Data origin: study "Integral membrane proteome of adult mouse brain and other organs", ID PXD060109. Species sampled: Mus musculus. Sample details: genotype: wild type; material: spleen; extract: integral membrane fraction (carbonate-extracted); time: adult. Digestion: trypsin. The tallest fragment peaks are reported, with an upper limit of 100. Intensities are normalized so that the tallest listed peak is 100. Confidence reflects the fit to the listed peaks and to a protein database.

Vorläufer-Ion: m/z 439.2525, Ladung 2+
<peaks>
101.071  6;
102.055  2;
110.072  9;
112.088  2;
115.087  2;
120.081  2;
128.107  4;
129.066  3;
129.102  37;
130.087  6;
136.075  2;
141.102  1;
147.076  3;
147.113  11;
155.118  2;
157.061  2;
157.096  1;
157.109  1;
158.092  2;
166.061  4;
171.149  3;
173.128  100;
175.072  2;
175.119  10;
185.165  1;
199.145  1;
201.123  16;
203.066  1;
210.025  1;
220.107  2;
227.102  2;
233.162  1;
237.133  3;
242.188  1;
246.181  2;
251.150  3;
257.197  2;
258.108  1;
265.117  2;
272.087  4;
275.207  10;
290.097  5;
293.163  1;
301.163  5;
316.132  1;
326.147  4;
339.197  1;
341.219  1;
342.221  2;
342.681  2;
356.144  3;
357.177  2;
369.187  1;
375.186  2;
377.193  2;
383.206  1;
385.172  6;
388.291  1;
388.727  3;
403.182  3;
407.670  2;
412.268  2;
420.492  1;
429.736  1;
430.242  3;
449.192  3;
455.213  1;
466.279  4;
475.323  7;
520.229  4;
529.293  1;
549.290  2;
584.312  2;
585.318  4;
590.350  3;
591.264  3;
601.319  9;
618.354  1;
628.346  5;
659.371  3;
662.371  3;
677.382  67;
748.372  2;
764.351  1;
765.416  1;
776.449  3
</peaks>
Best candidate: TVSDSIKK 0.99
Modified residues: none
Calculated monoisotopic mass: 876.4916 Da
Mass error: -1.4 ppm
Bonds covered: 7 of 7
Species: Mus musculus
Labelled peaks:
* 173.128 = a2
* 677.382 = y6
* 129.102 = y1-H2O
* 201.123 = b2
* 147.113 = y1
* 275.207 = y2
* 475.323 = y4
* 130.087 = y1-NH3
* 385.172 = b4-H2O
* 290.097 = int(SDS)
* 272.087 = int(SDS-H2O)
* 590.350 = y5
* 776.449 = y7
* 403.182 = b4
* 659.371 = y6-H2O
* 430.242 = p-H2O 2+
* 388.727 = y7 2+
* 175.072 = int(SD-CO)
* 375.186 = a4
* 257.197 = y2-H2O
* 388.291 = y3
* 242.188 = int(IK)
* 339.197 = y6 2+
* 203.066 = int(SD)